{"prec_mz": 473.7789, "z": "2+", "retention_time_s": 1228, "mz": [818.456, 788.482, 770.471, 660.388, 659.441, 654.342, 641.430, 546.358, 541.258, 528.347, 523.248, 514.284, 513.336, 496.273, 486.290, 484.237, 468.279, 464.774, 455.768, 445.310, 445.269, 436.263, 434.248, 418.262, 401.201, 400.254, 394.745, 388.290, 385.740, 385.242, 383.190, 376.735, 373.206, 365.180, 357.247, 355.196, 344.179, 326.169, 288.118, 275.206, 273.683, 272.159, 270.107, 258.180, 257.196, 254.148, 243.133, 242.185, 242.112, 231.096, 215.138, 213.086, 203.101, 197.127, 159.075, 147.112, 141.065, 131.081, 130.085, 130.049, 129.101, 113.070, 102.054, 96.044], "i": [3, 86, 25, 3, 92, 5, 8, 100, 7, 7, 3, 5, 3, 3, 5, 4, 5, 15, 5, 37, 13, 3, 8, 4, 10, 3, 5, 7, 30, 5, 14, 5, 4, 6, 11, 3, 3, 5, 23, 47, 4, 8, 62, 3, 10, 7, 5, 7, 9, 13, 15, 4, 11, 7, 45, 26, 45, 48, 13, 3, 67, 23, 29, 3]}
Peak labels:
147.112  y(1)
275.206  y(2)
388.290  y(3)
445.310  y(4)
546.358  y(5)
273.683  y(5)^2
659.441  y(6)
788.482  y(7)
394.745  y(7)^2
445.269  y(8)^2
159.075  b(2)
288.118  b(3)
401.201  b(4)
129.101  y(1)-18
130.085  y(1)-17
257.196  y(2)-18
258.180  y(2)-17
528.347  y(5)-18
641.430  y(6)-18
770.471  y(7)-18
385.740  y(7)-18^2
436.263  y(8)-18^2
141.065  b(2)-18
270.107  b(3)-18
383.190  b(4)-18
484.237  b(5)-18
541.258  b(6)-18
654.342  b(7)-18
131.081  a(2)
373.206  a(4)
464.774  precursor-18^2
197.127  internal-LT-18
203.101  internal-TE-28
213.086  internal-TE-18
215.138  internal-LT
231.096  internal-TE
242.185  internal-IK
243.133  internal-EL
254.148  internal-LTG-18
272.159  internal-LTG
326.169  internal-TEL-18
344.179  internal-TEL
385.242  internal-LTGI
400.254  internal-TGIK
102.054  imm E
Proposed sequence: GTELTGIKK [very high]
Mods: none | Molecular formula: C41H75N11O14 | Monoisotopic mass: 945.5495 Da | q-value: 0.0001 | Protein's organism: Flavobacterium johnsoniae | Residues the ladder does not order: none

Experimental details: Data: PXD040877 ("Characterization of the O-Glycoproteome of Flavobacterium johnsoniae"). Organism of origin: Flavobacterium johnsoniae UW101. The digest was prepared with trypsin. The peptides were measured on Orbitrap Fusion Lumos.